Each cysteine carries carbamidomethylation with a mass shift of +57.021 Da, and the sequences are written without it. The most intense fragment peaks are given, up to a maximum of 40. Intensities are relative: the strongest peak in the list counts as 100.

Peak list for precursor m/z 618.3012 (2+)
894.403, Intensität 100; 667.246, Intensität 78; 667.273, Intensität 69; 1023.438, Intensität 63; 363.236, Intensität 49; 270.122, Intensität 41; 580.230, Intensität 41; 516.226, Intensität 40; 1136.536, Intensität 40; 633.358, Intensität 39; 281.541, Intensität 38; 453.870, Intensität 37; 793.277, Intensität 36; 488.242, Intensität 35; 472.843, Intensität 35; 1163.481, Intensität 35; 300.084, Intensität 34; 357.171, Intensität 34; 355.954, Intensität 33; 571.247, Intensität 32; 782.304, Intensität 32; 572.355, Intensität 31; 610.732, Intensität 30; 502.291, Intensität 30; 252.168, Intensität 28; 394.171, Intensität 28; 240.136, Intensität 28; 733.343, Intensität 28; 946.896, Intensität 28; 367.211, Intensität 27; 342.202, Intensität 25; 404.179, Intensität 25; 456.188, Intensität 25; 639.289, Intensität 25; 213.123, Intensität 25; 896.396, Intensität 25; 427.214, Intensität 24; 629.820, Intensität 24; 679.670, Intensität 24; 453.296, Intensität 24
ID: VLELNSGECSK
Match confidence: secure
Mods: only the fixed ones
Formula: C50H86N14O20S
Theoretical neutral mass: 1234.5864 Da
Explained intensity: 25%
Cleavages seen: 6 of 10
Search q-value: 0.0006
Neutral mass: 1234.588 Da
Order taken from the database: L4-N5, G7-E8, C9-K11
Fragment ions: 342.202 -> b(3) | 394.171 -> y(3) | 580.230 -> y(5) | 667.273 -> y(6) | 894.403 -> y(8) | 1023.438 -> y(9) | 1136.536 -> y(10)

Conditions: The sample is from Saccharomyces cerevisiae. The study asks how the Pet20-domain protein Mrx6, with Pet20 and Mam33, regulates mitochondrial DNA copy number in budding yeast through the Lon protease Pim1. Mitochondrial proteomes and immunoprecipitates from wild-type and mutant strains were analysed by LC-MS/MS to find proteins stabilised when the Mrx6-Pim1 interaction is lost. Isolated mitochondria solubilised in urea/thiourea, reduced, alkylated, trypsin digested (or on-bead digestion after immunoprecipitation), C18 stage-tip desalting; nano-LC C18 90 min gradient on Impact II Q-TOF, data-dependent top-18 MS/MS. Sample details: material: mitochondria. Protease for the digest: trypsin. The instrument used was impact II. Where isotope peaks gave a fragment's charge, it was converted to its singly charged m/z.